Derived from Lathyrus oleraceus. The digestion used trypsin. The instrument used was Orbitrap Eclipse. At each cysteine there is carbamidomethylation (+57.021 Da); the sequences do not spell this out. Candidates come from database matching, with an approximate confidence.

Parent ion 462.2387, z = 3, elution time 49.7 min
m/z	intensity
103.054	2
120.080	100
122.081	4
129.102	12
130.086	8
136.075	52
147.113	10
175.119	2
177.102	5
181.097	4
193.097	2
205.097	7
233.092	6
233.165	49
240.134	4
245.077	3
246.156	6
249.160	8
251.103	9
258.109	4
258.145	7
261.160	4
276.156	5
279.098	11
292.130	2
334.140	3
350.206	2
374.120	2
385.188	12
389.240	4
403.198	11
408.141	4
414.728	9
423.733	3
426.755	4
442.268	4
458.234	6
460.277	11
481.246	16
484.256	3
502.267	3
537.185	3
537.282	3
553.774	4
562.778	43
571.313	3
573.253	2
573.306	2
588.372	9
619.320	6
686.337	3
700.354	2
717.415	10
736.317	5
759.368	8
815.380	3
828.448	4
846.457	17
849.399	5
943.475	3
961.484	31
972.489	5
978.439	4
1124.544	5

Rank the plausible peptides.
FIYDEEKALEK
Certainty: very strong

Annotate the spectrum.
imm. F (120.08), y1-H2O (129.10), y1-NH3 (130.09), imm. Y (136.08), y1 (147.11), a2 (233.17), int DE (245.08), int YD-CO (251.10), y2-H2O (258.15), b2 (261.16), y2 (276.16), int YD (279.10), y6-H2O++ (350.21), int DEE (374.12), y3 (389.24), int YDE (408.14), y7-H2O++ (414.73), y7++ (423.73), y4-H2O (442.27), y4 (460.28), y8++ (481.25), int YDEE (537.19), y9-H2O++ (553.77), y9++ (562.78), y5 (588.37), y10++ (619.32), y6 (717.42), y7-H2O (828.45), y7 (846.46), y8-H2O (943.48), y8 (961.48), y9 (1124.54)

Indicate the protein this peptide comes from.
glyceraldehyde-3-phosphate dehydrogenase (NADP(+)) (phosphorylating) (KIW84_050286, A0A9D4WKT7, Pisum sativum), residues 111 to 121; it is shared, with other genes numbering 1.

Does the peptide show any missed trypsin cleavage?
1 altogether: after K7.

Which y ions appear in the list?
y1, y2, y3, y4, y5, y6, y7, y8, y9 and y10.